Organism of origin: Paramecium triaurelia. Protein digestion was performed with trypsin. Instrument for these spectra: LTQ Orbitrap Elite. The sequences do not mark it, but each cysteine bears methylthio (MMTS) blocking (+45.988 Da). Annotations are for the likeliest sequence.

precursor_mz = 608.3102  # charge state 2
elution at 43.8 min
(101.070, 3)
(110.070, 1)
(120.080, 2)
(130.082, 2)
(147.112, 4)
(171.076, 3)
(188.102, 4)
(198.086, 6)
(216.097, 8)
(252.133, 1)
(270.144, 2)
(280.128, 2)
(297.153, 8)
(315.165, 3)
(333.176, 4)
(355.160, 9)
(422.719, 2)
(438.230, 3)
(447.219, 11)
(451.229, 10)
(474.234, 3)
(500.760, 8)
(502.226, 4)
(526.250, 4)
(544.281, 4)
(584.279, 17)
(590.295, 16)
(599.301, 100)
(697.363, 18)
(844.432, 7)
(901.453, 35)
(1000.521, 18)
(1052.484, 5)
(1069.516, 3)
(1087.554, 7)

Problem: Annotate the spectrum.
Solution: 101.070 [a1], 110.070 [imm. H], 120.080 [imm. F], 147.112 [y1], 188.102 [a2], 198.086 [b2-H2O], 216.097 [b2], 297.153 [b3-H2O], 315.165 [b3], 333.176 [y3], 355.160 [b4-NH3], 422.719 [y7^2], 447.219 [y4], 451.229 [y8^2], 500.760 [y9^2], 502.226 [b5-NH3], 526.250 [b10-H2O^2], 544.281 [y10^2], 584.279 [y5], 599.301 [parent-H2O^2], 697.363 [y6], 844.432 [y7], 901.453 [y8], 1000.521 [y9], 1052.484 [b10-NH3], 1069.516 [b10], 1087.554 [y10]

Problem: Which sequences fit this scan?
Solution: QSVGFLHNGEK
Assignment confidence: firm, 99%

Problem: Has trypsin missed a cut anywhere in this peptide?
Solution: No missed sites.

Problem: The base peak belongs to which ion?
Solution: At m/z 599.301 the ion is parent-H2O^2, which denotes the whole peptide after loss of water.